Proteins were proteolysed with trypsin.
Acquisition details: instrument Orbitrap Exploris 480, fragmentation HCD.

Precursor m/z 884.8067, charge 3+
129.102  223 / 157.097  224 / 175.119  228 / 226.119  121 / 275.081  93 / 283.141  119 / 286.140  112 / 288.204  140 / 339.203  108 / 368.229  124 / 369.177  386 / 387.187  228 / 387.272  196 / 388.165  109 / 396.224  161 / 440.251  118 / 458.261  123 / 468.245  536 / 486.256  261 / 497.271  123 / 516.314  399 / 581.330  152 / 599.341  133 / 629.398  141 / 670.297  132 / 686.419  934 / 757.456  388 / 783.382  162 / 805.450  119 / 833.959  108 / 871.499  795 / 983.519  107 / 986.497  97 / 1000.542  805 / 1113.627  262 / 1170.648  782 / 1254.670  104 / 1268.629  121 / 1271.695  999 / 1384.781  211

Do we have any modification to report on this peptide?
Yes, as follows: carbamidomethylation on C7.

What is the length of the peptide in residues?
A total of 27 residues.

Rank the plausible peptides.
GVETVIC(cam)GGIGPGAITGLENAGIEVLR
Estimated confidence: firm, 99%

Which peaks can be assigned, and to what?
y1 175.119
y2 288.204
y3 387.272
y4 516.314
y5 629.398
y6 686.419
y7 757.456
y8 871.499
y9 1000.542
y10 1113.627
y11 1170.648
y12 1271.695
y13 1384.781
y16++ 805.450
y17++ 833.959
b2 157.097
b3 286.140
b4 387.187
b5 486.256
b6 599.341
b10 986.497
b14 1268.629
y9-NH3 983.519
y12-NH3 1254.670
b4-H2O 369.177
b5-H2O 468.245
b6-H2O 581.330
a2 129.102
a5 458.261
internal-PGA 226.119
internal-C(cam)GG 275.081
internal-GPGA 283.141
internal-PGAI 339.203
internal-IC(cam)GG 388.165
internal-PGAIT 440.251
internal-PGAITG 497.271

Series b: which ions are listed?
b2, b3, b4, b5, b6, b10 and b14.

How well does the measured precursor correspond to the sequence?
From the calculated m/z, 884.8057, an error of +1.1 ppm follows.